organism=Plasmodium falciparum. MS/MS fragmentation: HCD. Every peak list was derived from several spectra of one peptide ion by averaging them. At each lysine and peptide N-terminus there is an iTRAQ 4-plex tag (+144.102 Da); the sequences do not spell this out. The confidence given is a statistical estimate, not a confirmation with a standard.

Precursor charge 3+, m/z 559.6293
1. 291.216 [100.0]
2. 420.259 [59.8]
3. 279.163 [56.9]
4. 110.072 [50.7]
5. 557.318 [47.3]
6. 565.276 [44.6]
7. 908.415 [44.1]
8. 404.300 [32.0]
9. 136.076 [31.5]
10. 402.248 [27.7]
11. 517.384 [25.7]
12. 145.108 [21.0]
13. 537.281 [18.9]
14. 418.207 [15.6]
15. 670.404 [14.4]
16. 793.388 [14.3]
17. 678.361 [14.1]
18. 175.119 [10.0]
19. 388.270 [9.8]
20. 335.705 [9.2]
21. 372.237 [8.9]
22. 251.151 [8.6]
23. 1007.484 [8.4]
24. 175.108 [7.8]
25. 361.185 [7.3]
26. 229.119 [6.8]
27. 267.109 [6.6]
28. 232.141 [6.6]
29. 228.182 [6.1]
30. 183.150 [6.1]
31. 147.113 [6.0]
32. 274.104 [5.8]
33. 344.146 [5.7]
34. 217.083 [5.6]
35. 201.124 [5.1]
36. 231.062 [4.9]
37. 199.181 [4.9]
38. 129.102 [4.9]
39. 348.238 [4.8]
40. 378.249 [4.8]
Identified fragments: 291.22 y1 +K | 420.26 y2 +E | 557.32 y3 +H | 279.16 y3++ | 670.40 y4 +L | 335.71 y4++ | 232.14 b1 +S | 361.19 b2 +E | 418.21 b3 +G | 565.28 b4 +F | 678.36 b5 +I | 793.39 b6 +D | 908.42 b7 +D | 1007.48 b8 +V | 402.25 y2-H2O | 537.28 a4 | 201.12 int ID-CO | 229.12 int ID | 231.06 int DD | 251.15 int LH | 267.11 int HE | 344.15 int IDD | 110.07 immonium H | 145.11 cleaved tag
Rank 1: SEGFIDDVLHEK
Estimated confidence: confident, 99%
Calculated mass: 1675.8661 Da; Residues whose order the peaks leave open: none